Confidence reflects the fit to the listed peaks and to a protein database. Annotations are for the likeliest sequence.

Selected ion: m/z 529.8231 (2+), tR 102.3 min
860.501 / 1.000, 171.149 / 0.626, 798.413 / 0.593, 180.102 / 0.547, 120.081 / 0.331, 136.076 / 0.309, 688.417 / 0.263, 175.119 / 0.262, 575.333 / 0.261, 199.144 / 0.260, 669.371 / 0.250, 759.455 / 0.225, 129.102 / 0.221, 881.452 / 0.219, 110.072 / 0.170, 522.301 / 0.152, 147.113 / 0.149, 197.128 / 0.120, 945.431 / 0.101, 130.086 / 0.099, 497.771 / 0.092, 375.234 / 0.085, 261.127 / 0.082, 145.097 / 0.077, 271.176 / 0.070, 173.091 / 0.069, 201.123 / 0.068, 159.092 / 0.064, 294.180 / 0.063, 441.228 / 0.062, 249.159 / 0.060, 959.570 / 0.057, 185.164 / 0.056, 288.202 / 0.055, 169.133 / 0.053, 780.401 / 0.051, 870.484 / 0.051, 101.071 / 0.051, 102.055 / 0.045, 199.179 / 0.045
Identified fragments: 175.119 = y1 +R, 288.202 = y2 +L, 575.333 = y4 +C[Propionamide]L, 688.417 = y5 +L, 759.455 = y6 +A, 860.501 = y7 +T, 959.570 = y8 +V, 199.144 = b2 +VV, 271.176 = y2-NH3, 171.149 = a2, 145.097 = int. TA-CO, 173.091 = int. TA, 201.123 = int. VT
Putative peptide: VVTALC[Propionamide]LLR 0.75; alternatively none of these 0.25
Neutral mass: 1057.632 Da

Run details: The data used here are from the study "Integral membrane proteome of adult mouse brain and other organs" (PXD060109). The sample was prepared from Mus musculus. Experimental condition: genotype: wild type; material: lung; extract: integral membrane fraction (carbonate-extracted); time: adult. Peptides were produced with trypsin as the protease.